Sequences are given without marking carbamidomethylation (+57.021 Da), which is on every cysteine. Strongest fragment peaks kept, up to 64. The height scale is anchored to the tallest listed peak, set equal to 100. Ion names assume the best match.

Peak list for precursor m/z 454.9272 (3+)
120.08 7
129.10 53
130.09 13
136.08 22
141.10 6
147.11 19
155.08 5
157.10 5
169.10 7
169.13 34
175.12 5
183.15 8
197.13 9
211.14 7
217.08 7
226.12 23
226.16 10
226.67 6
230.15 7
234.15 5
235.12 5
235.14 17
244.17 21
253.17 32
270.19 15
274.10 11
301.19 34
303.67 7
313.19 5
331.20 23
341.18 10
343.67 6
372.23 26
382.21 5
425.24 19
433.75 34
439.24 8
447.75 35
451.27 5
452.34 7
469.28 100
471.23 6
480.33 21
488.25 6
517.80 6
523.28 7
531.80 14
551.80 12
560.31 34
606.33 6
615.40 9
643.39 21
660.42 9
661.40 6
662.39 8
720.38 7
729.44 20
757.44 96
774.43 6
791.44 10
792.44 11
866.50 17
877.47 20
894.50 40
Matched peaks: y1-18 = 129.10, y1-17 = 130.09, imm(Y) = 136.08, internal-PA-28 = 141.10, y1 = 147.11, internal-GP = 155.08, internal-PA = 169.10, b3-18^2 = 175.12, internal-PL-28 = 183.15, internal-PL = 211.14, internal-PAG = 226.12, y2-18 = 226.16, internal-HP = 235.12, y5^2 = 235.14, y2 = 244.17, b2-17 = 253.17, b2 = 270.19, y3 = 301.19, y6^2 = 303.67, y4 = 372.23, b7-17^2 = 439.24, b7^2 = 447.75, a4 = 452.34, y5 = 469.28, b4 = 480.33, internal-PLYN = 488.25, b9-17^2 = 523.28, b9^2 = 531.80, b10-17^2 = 551.80, b10^2 = 560.31, y6 = 606.33, a5 = 615.40, b5 = 643.39, y7 = 720.38, a6 = 729.44, b6 = 757.44, a7 = 866.50, b7-17 = 877.47, b7 = 894.50
Assignment: LRPLYNHPAGPK
Match confidence: 99%
Runners-up: nothing close
Modified residues: none
Calculated monoisotopic mass: 1361.7568 Da
Backbone bonds with an ion: 9 of 11
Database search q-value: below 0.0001
Precursor neutral mass: 1361.760 Da

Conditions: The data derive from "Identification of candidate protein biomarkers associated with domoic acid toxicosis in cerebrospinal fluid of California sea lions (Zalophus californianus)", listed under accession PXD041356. Derived from Zalophus californianus. Sample conditions: material: cerebrospinal fluid; setting: stranded animals in rehabilitation, collected post-mortem. For digestion, trypsin was used. Mass spectrometer: Orbitrap Fusion Lumos.